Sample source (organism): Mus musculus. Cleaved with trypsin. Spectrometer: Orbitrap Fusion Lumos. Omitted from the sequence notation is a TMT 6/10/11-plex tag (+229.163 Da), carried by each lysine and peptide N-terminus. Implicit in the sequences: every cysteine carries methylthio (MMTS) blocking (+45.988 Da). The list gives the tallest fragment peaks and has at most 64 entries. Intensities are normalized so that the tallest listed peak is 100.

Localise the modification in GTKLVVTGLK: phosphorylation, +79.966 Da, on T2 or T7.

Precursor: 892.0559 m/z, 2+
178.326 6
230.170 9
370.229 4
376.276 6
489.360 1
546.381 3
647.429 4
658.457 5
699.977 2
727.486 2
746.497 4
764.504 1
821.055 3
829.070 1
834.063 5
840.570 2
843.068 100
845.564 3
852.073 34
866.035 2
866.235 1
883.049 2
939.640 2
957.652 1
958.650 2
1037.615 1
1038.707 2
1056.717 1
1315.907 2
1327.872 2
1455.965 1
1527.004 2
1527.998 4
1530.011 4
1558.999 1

Looking at y(4)+ at 647.429, y(8)++ at 658.457 and y(5)+ at 746.497, the match is with T2, not with T7. Modification site T2, peptide GT[+79.9663]KLVVTGLK.

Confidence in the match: confident, 99%
Interpreted peaks: 843.068 is parent-H3PO4++; 230.170 is cleaved tag; 376.276 is y(1)+; 658.457 is y(8)++; 746.497 is y(5)+; 647.429 is y(4)+; 370.229 is b(2)-H3PO4+; 845.564 is y(6)+; 546.381 is y(3)+; 1315.907 is y(8)+; 840.570 is b(4)-H3PO4+; 958.650 is y(7)+; 1038.707 is b(6)-H3PO4+; 939.640 is b(5)-H3PO4+; 727.486 is b(3)-H3PO4+; 883.049 is parent-H2O++; 699.977 is y(9)-H3PO4++; 489.360 is y(2)+; 1037.615 is b(5)+